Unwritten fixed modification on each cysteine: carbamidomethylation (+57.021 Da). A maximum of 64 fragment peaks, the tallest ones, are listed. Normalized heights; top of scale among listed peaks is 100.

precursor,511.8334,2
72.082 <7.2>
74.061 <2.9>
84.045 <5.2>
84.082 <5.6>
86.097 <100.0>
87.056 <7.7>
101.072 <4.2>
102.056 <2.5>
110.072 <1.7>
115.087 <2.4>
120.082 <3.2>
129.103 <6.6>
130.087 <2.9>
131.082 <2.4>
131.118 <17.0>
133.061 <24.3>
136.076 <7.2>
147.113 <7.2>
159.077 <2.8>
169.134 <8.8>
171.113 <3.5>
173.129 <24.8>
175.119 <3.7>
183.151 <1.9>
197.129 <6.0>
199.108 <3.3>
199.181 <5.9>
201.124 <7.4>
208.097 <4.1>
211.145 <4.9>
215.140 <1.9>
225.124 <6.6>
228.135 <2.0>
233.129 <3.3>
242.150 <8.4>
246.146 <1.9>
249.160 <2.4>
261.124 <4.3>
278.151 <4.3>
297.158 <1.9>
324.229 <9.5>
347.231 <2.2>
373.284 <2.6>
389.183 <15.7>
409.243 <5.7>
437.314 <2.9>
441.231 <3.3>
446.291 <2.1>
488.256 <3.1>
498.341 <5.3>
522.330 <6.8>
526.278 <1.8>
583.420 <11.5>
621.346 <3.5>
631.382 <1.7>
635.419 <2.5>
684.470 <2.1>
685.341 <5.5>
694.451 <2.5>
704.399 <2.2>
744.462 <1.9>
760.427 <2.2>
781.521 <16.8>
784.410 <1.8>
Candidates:
1. IQPTPLLIK (prob. 98%)
Modified residues: none
Molecular formula: C49H87N11O12
Matched intensity: 48%
Bond coverage: 5 of 8
From protein: RCC1-like domain-containing protein (FUG_LOCUS114732, A0A2H3G997)
Position in protein: 319-327
Stretches of unproven order: I1-Q2, P5-L6
What each peak is:
72.082 <7.2> (unassigned)
74.061 <2.9> (imm T)
84.045 <5.2> (imm Q-NH3)
84.082 <5.6> (imm K-NH3)
86.097 <100.0> (imm L/I)
87.056 <7.7> (unassigned)
101.072 <4.2> (imm Q)
102.056 <2.5> (unassigned)
110.072 <1.7> (unassigned)
115.087 <2.4> (unassigned)
120.082 <3.2> (unassigned)
129.103 <6.6> (y1-H2O)
130.087 <2.9> (y1-NH3)
131.082 <2.4> (unassigned)
131.118 <17.0> (unassigned)
133.061 <24.3> (unassigned)
136.076 <7.2> (unassigned)
147.113 <7.2> (y1)
159.077 <2.8> (unassigned)
169.134 <8.8> (unassigned)
171.113 <3.5> (unassigned)
173.129 <24.8> (unassigned)
175.119 <3.7> (unassigned)
183.151 <1.9> (unassigned)
197.129 <6.0> (unassigned)
199.108 <3.3> (unassigned)
199.181 <5.9> (unassigned)
201.124 <7.4> (unassigned)
208.097 <4.1> (unassigned)
211.145 <4.9> (unassigned)
215.140 <1.9> (unassigned)
225.124 <6.6> (b2-NH3)
228.135 <2.0> (unassigned)
233.129 <3.3> (unassigned)
242.150 <8.4> (b2)
246.146 <1.9> (unassigned)
249.160 <2.4> (unassigned)
261.124 <4.3> (unassigned)
278.151 <4.3> (unassigned)
297.158 <1.9> (unassigned)
324.229 <9.5> (int. PLL)
347.231 <2.2> (unassigned)
373.284 <2.6> (y3)
389.183 <15.7> (unassigned)
409.243 <5.7> (int. PTPL)
437.314 <2.9> (int. PLLI)
441.231 <3.3> (unassigned)
446.291 <2.1> (y8-H2O(2+))
488.256 <3.1> (unassigned)
498.341 <5.3> (unassigned)
522.330 <6.8> (int. PTPLL)
526.278 <1.8> (unassigned)
583.420 <11.5> (y5)
621.346 <3.5> (unassigned)
631.382 <1.7> (unassigned)
635.419 <2.5> (int. PTPLLI)
684.470 <2.1> (y6)
685.341 <5.5> (unassigned)
694.451 <2.5> (unassigned)
704.399 <2.2> (unassigned)
744.462 <1.9> (unassigned)
760.427 <2.2> (unassigned)
781.521 <16.8> (y7)
784.410 <1.8> (unassigned)

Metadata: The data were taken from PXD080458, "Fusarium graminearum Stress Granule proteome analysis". Material from Fusarium graminearum was analysed. Conditions of this sample: extract: stress granule-enriched fraction. Enzyme used for proteolysis: trypsin. Mass spectrometer: Q Exactive.